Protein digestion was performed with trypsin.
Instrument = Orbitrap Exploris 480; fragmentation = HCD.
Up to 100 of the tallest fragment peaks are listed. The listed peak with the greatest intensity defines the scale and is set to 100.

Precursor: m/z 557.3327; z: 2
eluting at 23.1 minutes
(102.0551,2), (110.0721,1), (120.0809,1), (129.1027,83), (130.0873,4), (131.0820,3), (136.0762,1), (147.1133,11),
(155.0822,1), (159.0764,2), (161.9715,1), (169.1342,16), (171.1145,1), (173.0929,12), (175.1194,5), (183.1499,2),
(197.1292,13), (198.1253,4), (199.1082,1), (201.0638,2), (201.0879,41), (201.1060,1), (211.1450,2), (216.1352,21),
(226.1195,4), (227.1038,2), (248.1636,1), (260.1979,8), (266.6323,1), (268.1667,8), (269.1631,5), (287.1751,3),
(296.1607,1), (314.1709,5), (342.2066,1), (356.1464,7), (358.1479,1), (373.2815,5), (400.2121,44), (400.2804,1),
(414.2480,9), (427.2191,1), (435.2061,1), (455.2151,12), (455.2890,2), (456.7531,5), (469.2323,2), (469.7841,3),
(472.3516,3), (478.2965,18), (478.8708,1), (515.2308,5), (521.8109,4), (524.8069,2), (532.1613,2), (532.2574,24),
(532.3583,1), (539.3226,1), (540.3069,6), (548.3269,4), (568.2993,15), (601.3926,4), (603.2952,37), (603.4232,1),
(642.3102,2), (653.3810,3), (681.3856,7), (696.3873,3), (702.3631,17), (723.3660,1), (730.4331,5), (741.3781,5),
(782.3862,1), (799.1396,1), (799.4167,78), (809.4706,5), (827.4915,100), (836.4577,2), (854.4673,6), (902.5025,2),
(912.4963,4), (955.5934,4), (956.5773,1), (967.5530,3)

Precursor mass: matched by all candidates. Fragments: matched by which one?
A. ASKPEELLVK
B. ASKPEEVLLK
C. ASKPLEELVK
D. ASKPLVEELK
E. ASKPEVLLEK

It's B: ASKPEEVLLK. Ion types: b and y; matched: 13 for A, 17 for B, 10 for C, 12 for D and 11 for E.

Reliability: 0.99
Interpreted peaks:
147.1133,y1
260.1979,y2
373.2815,y3
472.3516,y4
601.3926,y5
730.4331,y6
827.4915,y7
414.2480,y7²⁺
955.5934,y8
478.2965,y8²⁺
521.8109,y9²⁺
159.0764,b2
287.1751,b3
642.3102,b6
741.3781,b7
854.4673,b8
967.5530,b9
129.1027,y1-H2O
130.0873,y1-NH3
809.4706,y7-H2O
469.7841,y8-NH3²⁺
269.1631,b3-H2O
723.3660,b7-H2O
836.4577,b8-H2O
131.0820,a2
548.3269,prec-H2O²⁺
356.1464,internal-PEE
455.2151,internal-PEEV
455.2890,internal-EVLL
568.2993,internal-PEEVL
681.3856,internal-PEEVLL
102.0551,imm(E)